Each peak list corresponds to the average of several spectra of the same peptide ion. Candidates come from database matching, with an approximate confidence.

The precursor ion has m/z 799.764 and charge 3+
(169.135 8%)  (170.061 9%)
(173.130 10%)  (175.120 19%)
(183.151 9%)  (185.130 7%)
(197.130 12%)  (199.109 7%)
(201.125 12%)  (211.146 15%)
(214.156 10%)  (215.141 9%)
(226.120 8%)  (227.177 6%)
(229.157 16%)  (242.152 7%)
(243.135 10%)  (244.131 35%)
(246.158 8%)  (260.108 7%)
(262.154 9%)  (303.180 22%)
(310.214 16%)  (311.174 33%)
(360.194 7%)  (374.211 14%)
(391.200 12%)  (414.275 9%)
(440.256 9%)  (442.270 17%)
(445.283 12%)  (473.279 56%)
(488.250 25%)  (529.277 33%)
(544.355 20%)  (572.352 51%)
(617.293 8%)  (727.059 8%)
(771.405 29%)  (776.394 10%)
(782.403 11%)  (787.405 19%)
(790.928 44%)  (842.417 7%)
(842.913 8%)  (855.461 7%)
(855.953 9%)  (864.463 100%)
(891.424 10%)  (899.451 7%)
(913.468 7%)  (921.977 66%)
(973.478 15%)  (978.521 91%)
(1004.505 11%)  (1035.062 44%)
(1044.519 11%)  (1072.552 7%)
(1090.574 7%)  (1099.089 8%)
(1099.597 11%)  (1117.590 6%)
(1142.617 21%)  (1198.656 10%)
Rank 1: ISQILDFPLRLNTDLEPEQR 60%; ISQILDFPLRLNTN(deam)LEPEQR 20%; ISQILDFPLRLN(deam)TNLEPEQR 10%
Fragment assignments under the best match: 175.120 y1 | 303.180 y2 | 529.277 y4 | 771.405 y6 | 790.928 y13++ | 864.463 y14++ | 921.977 y15++ | 978.521 y16++ | 1035.062 y17++ | 1099.089 y18++ | 1142.617 y19++ | 201.125 b2 | 442.270 b4 | 855.461 y14-H2O++ | 855.953 y14-NH3++ | 913.468 y15-NH3++ | 1090.574 y18-NH3++ | 311.174 b3-H2O | 173.130 a2 | 414.275 a4 | 183.151 int PL-CO | 211.146 int PL | 214.156 int QI-CO | 215.141 int LE-CO | 227.177 int IL | 242.152 int QI | 243.135 int LE | 1099.597 y18++ M+1

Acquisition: Source species: Escherichia coli. Dissociation method: HCD.